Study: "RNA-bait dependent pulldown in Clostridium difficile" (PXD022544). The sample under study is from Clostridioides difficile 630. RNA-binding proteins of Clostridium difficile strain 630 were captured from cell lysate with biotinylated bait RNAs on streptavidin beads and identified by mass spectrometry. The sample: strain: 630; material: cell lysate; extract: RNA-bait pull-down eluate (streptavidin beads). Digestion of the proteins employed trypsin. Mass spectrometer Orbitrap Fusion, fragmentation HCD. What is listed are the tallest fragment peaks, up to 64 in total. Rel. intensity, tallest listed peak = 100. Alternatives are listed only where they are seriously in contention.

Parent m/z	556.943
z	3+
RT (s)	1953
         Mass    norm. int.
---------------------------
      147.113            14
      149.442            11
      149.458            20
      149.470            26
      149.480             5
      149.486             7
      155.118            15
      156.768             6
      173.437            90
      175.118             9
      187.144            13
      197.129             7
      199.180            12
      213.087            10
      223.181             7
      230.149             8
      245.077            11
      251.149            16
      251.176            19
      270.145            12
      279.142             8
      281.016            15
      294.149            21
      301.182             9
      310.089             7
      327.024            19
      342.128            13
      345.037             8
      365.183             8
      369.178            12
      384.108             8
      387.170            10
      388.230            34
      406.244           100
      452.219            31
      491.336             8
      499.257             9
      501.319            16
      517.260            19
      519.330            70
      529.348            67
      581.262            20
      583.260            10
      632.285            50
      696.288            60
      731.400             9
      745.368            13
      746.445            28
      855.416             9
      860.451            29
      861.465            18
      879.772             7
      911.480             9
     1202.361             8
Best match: [Acetyl]-LLHIPDELDESAM[Oxidation]K, 80%; else something else, 20%
Measured neutral mass: 1667.807 Da
Explained peaks:
m/z 147.113: y(1)
m/z 213.087: PD internal
m/z 230.149: y(2)-64
m/z 245.077: DE internal
m/z 251.149: LH internal
m/z 251.176: b(2)-18
m/z 294.149: y(2)
m/z 342.128: PDE internal
m/z 365.183: y(3)
m/z 388.230: b(3)-18
m/z 406.244: b(3)
m/z 452.219: y(4)
m/z 491.336: a(4)
m/z 501.319: b(4)-18
m/z 517.260: y(5)-64
m/z 519.330: b(4)
m/z 581.262: y(5)
m/z 632.285: y(11)^2
m/z 696.288: y(6)
m/z 731.400: b(6)
m/z 745.368: y(7)-64
m/z 860.451: b(7)